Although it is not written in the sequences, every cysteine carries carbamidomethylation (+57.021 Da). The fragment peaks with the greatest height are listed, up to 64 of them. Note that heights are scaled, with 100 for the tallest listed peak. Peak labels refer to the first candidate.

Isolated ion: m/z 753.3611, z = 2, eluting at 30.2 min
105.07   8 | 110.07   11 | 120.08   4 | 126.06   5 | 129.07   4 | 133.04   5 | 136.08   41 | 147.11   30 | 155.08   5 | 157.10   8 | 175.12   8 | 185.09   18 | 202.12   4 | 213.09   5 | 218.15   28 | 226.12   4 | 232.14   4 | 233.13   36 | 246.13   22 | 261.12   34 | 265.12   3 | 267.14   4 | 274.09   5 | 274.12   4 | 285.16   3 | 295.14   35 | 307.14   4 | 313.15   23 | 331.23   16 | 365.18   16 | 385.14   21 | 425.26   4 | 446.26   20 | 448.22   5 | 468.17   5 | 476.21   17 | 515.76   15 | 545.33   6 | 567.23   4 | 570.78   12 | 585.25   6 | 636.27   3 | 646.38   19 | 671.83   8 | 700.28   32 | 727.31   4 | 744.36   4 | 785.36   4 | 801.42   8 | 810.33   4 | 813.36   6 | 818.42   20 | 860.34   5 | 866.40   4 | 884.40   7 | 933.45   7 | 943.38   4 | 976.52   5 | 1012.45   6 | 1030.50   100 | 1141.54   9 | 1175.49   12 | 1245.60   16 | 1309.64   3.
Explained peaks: y10 at 1030.50; Imm-Y at 136.08; a2 at 233.13; PSQ-H2O internal at 295.14; b2 at 261.12; y1 at 147.11; y2 at 218.15; PSQ internal at 313.15; PDGD internal at 385.14; y8 at 818.42; y4 at 446.26; y6 at 646.38; PS internal at 185.09; b4 at 476.21; y12 at 1245.60; y3 at 331.23; y10++ at 515.76; b11 at 1175.49; y11-H2O++ at 570.78; y11-NH3 at 1141.54; y13++ at 671.83; PS-CO internal at 157.10; y9 at 933.45; y5 at 545.33; PDGDTV internal at 585.25; a4 at 448.22; b8 at 860.34; PD internal at 213.09; QP internal at 226.12; b9-H2O at 943.38
Putative peptide: YPSQPDGDTVDLAK (very high)
PTMs: none
Elemental formula: C65H100N16O25
Theoretical neutral mass: 1504.7046 Da
Precursor mass error: +2.1 ppm
Backbone bonds with an ion: 11 of 13
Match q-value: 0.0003
Protein: Alpha-N-acetylglucosaminidase (NAGLU, A0A8C0LZD2)
Protein's organism: Canis lupus

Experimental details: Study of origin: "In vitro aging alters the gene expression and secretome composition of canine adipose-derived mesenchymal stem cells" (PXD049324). Material from Canis lupus familiaris was analysed. Proteins were proteolysed with trypsin. The data come from Q Exactive Plus.